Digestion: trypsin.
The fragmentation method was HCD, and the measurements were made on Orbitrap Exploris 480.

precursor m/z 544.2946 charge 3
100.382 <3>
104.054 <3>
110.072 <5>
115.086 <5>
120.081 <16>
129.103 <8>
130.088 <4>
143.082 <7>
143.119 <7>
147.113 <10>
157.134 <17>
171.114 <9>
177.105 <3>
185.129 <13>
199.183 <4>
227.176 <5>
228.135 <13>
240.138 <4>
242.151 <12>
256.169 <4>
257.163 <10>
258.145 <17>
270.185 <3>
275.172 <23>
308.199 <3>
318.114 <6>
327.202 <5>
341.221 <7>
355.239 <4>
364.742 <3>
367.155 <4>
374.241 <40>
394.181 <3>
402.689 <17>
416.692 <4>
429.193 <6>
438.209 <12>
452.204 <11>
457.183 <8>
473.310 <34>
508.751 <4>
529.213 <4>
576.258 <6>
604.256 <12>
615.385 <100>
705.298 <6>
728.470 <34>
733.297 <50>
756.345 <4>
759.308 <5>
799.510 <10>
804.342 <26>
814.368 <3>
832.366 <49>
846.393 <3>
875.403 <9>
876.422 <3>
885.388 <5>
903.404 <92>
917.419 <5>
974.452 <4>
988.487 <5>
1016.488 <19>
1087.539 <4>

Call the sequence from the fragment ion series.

Converting the precursor at m/z 544.2946 (3+) to neutral mass gives 1629.862 Da.

y fragments, read from the C-terminus, starting with one water and one proton (19.018):
y1 147.113: +128.095 = K
y2 275.172: +128.059 = Q
y3 374.241: +99.069 = V
y4 473.310: +99.069 = V
y6 615.385: +142.075 = a gap consistent with A + A
y7 728.470: +113.085 = L/I
y8 799.510: +71.040 = A
Delta (MH+ - last y): 831.36 = an unassigned stretch

For the b series, read from the N-terminus and start from a proton (1.007):
b? 457.183: +456.176 = an unassigned stretch
b? 604.256: +147.073 = F
b? 733.297: +129.041 = E
b? 832.366: +99.069 = V
b? 903.404: +71.038 = A
b? 1016.488: +113.084 = L/I
b? 1087.539: +71.051 = A

From b 1087.539, y 473.310 and the neutral mass: 71.03 = A

What the steps support is {456.176}FEVALAAVVQK; they leave the rest open. L is written for L/I.

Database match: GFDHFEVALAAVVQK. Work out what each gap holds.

GFDH accounts for the 456.176 gap (calc. 456.176).
Peptide mass: 1629.851 Da (calculated).

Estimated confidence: 0.99
Fragment assignments:
110.072 → immonium H
115.086 → int. AA-CO
120.081 → immonium F
129.103 → y1-H2O+
130.088 → y1-NH3+
143.082 → int. AA
143.119 → int. VA-CO
147.113 → y1+
157.134 → int. AL-CO
171.114 → int. VA
177.105 → a2+
185.129 → int. AL
228.135 → int. VQ
242.151 → int. AAV
257.163 → y2-H2O+
258.145 → y2-NH3+
270.185 → int. AVV
275.172 → y2+
308.199 → y6++
327.202 → int. VVQ
341.221 → int. AAVV
364.742 → y7++
367.155 → b6++
374.241 → y3+
416.692 → b7++
429.193 → a4+
452.204 → b8++
457.183 → b4+
473.310 → y4+
508.751 → b9++
576.258 → a5+
604.256 → b5+
615.385 → y6+
705.298 → a6+
728.470 → y7+
733.297 → b6+
799.510 → y8+
814.368 → b7-H2O+
832.366 → b7+
875.403 → a8+
885.388 → b8-H2O+
903.404 → b8+
988.487 → a9+
1016.488 → b9+
1087.539 → b10+